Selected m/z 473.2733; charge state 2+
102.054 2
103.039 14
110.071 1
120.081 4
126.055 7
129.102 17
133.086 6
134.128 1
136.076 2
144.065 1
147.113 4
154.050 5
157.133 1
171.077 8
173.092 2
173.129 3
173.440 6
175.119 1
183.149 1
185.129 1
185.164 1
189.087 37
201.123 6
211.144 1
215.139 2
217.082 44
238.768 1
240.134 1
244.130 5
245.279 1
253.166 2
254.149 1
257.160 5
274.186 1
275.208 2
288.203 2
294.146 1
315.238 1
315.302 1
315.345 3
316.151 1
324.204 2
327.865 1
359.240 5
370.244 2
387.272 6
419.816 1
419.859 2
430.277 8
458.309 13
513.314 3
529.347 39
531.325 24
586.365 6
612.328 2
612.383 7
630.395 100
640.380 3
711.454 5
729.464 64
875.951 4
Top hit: SEVTAALRV
Posterior probability: 0.99
Theoretical neutral mass: 944.5291 Da | Error: +3.1 ppm | Intensity explained: 68% | Bond coverage: 6 of 8 | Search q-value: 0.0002 | Measured neutral mass: 944.532 Da
Identified fragments:
102.054,imm(E)
157.133,int. AL-CO
173.092,int. TA
173.129,int. VT-CO
185.129,int. AL
189.087,a2
201.123,int. VT
217.082,b2
244.130,int. TAA
257.160,y2-NH3
274.186,y2
316.151,b3
370.244,y3-NH3
387.272,y3
458.309,y4
529.347,y5
612.383,y6-H2O
630.395,y6
711.454,y7-H2O
729.464,y7

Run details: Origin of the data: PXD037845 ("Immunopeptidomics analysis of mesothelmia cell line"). Sampled organism(s): Homo sapiens. The experiment did not involve protease digestion of the sample. These spectra were measured on Orbitrap Fusion.